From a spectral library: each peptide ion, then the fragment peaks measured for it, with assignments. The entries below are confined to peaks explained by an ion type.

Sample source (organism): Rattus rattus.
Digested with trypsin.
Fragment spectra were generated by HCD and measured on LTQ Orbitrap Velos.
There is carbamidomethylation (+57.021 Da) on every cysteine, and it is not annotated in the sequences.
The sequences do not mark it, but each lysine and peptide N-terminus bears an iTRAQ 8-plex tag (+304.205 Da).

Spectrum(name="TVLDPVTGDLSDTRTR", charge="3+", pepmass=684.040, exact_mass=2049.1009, mass_to_charge=np.array([733.437, 169.134, 267.161, 505.326, 424.733, 406.258, 659.342, 173.128, 533.315, 175.119, 516.288, 201.123, 197.128, 487.315, 618.410, 718.349, 1104.530, 276.166, 274.103, 831.431, 715.427, 229.118, 298.176, 470.224, 1003.482, 561.281, 477.331, 258.157, 631.317, 112.087, 185.092, 650.336, 848.459, 305.210, 280.165, 368.191, 213.087, 946.461]), h=np.array([100, 72, 69, 59, 49, 44, 40, 35, 30, 30, 30, 28, 27, 24, 21, 21, 20, 20, 18, 14, 14, 13, 12, 12, 11, 10, 10, 9, 8, 8, 8, 8, 8, 7, 7, 6, 6, 6]), label=["b4", "int(PV-CO)", "y4²⁺", "b2", "y7²⁺", "b1", "y12²⁺", "int(VT-CO)", "y4", "y1", "y4-NH3", "int(VT)", "int(PV)", "b2-H2O", "b3", "y6-NH3", "y10-NH3", "y2", "int(TGD)", "y7-NH3", "b4-H2O", "int(LD)", "int(PVT)", "int(PVTGD)", "y9-NH3", "y10²⁺", "a2", "y2-H2O", "y5-NH3", "immonium R-NH3", "int(DP-CO)", "y12-H2O²⁺", "y7", "tag ion", "int(PVT-H2O)", "y6²⁺", "int(DP)", "y8-NH3"])
Chance of being right: 0.99

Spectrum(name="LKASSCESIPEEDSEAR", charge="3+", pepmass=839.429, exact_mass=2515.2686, mass_to_charge=np.array([932.397, 462.231, 246.156, 175.119, 418.294, 706.301, 227.103, 425.798, 199.108, 692.886, 305.210, 471.172, 577.258, 727.399, 835.338, 229.129, 356.146, 461.319, 390.300, 628.360, 1132.510, 158.092, 736.405, 915.372, 693.379, 217.082, 112.087, 504.836, 377.112, 850.595, 495.827, 133.043, 444.225, 466.697, 504.340, 914.390]), h=np.array([100, 78, 62, 50, 50, 30, 27, 24, 23, 21, 20, 19, 19, 16, 16, 14, 14, 12, 12, 11, 11, 11, 10, 9, 9, 8, 8, 7, 7, 6, 6, 6, 5, 5, 5, 5]), label=["y8", "y4", "y2", "y1", "b1", "y6", "int(PE)", "b2²⁺", "int(PE-CO)", "b7²⁺", "tag ion", "int(PEED)", "y5", "b8-H2O²⁺", "y7", "y2-NH3", "int(PEE)", "b3²⁺", "a1", "b6²⁺", "y10", "y1-NH3", "b8²⁺", "y8-NH3", "b7²⁺ isotope", "int(ES)", "immonium R-NH3", "b4²⁺", "int(SCE)", "b2", "b4-H2O²⁺", "immonium C(cam)", "y4-H2O", "y8²⁺", "int(KA)", "y8-H2O"])
Chance of being right: 0.99

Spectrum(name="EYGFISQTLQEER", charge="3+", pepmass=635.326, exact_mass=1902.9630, mass_to_charge=np.array([654.337, 434.252, 773.410, 175.119, 801.406, 304.162, 775.394, 136.076, 597.316, 990.479, 561.264, 674.346, 569.322, 216.098, 101.071, 544.237, 406.258, 299.136, 433.205, 158.092, 914.486, 903.456, 287.134, 212.103, 972.478, 305.207, 317.146, 258.109, 240.099, 201.124, 230.113, 543.248, 973.457, 242.150, 102.055, 886.427]), h=np.array([100, 79, 44, 43, 40, 29, 23, 23, 22, 19, 18, 17, 14, 14, 12, 11, 10, 10, 9, 8, 8, 8, 7, 7, 7, 7, 6, 5, 5, 5, 5, 5, 4, 4, 4, 4]), label=["b3", "b1", "a4", "y1", "b4", "y2", "y6", "immonium Y", "b2", "y8", "y4", "y5", "a2", "int(SQ)", "immonium Q", "y4-NH3", "a1", "int(SQT-H2O)", "y3", "y1-NH3", "b5", "y7", "y2-NH3", "int(QT-H2O)", "y8-H2O", "tag ion", "int(SQT)", "int(QE)", "int(QE-H2O)", "int(IS)", "int(QT)", "y4-H2O", "y8-NH3", "int(LQ)", "immonium E", "y7-NH3"])
Chance of being right: 0.99

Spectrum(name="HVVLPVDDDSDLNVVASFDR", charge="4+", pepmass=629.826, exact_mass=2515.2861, mass_to_charge=np.array([753.490, 694.352, 640.406, 595.284, 175.119, 442.268, 541.338, 271.172, 320.707, 377.247, 312.156, 221.639, 542.211, 793.424, 524.248, 907.477, 197.129, 427.185, 169.134, 647.851, 949.619, 425.775, 748.871, 231.061, 273.119, 577.281, 346.087, 203.065, 228.135, 532.831, 305.210, 235.107, 185.057, 414.279, 207.111]), h=np.array([100, 84, 81, 76, 68, 66, 55, 50, 41, 41, 34, 33, 30, 24, 22, 19, 18, 17, 17, 15, 15, 12, 11, 11, 11, 10, 9, 9, 9, 9, 8, 8, 7, 7, 7]), label=["b4", "y6", "b3", "y5", "y1", "b1", "b2", "b2²⁺", "b3²⁺", "b4²⁺", "int(PVD)", "b1²⁺", "int(PVDDD)", "y7", "y4", "y8", "int(PV)", "int(PVDD)", "int(PV-CO)", "b9²⁺", "b6", "b5²⁺", "b11²⁺", "int(DD)", "y2-NH3", "y5-H2O", "int(DDD)", "int(DS)", "int(LN)", "b7²⁺", "tag ion", "int(SF)", "int(DS-H2O)", "a1", "int(SF-CO)"])
Chance of being right: 0.99